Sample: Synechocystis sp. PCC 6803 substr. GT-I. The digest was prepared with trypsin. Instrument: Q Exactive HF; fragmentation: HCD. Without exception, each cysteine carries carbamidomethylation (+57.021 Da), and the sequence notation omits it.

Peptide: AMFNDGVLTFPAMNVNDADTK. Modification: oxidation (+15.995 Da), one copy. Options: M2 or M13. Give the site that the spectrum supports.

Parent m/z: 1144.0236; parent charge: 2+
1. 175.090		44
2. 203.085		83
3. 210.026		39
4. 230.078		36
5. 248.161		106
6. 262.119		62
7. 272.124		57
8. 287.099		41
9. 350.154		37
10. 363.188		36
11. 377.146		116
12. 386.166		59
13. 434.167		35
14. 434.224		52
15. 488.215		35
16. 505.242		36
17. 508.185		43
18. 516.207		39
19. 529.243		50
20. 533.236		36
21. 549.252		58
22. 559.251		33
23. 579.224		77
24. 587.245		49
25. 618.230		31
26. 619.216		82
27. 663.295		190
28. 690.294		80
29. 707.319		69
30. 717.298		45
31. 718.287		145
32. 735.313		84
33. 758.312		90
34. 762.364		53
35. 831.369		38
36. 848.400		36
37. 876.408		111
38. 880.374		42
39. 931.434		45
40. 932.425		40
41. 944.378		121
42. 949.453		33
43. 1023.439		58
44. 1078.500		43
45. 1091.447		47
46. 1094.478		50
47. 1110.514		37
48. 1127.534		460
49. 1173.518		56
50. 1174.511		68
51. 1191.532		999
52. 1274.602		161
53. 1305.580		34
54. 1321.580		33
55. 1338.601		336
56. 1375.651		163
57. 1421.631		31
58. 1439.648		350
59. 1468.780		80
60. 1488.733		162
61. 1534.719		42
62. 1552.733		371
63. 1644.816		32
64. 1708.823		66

The fragment evidence, y12 at 1338.601, y13 at 1439.648 and y14 at 1552.733, agrees with M13 but not with M2. Site = M13; peptide = AMFNDGVLTFPAM[Oxidation]NVNDADTK.

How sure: 0.99
Explained peaks:
y2 248.161
y3 363.188
y4 434.224
y5 549.252
y6 663.295
y7 762.364
y8 876.408
y9 1023.439
y10 1094.478
y11 1191.532
y12 1338.601
y13 1439.648
y14 1552.733
y16 1708.823
b2 203.085
b3 350.154
b5 579.224
b7 735.313
b8 848.400
b9 949.453
y11-CH4SO 1127.534
y11-H2O 1173.518
y11-NH3 1174.511
y12-CH4SO 1274.602
y12-NH3 1321.580
y13-CH4SO 1375.651
y13-H2O 1421.631
y14-CH4SO 1488.733
y14-H2O 1534.719
y16-CH4SO 1644.816
b6-H2O 618.230
b6-NH3 619.216
b7-H2O 717.298
b7-NH3 718.287
b8-NH3 831.369
b9-H2O 931.434
b9-NH3 932.425
b10-H2O 1078.500
a2 175.090
a7 707.319
int ND 230.078
int FN 262.119
int DGV 272.124
int NDG 287.099
int FND 377.146
int NDGV 386.166
int FNDG 434.167
int MFND 508.185
int PAM[Oxidation]NV 529.243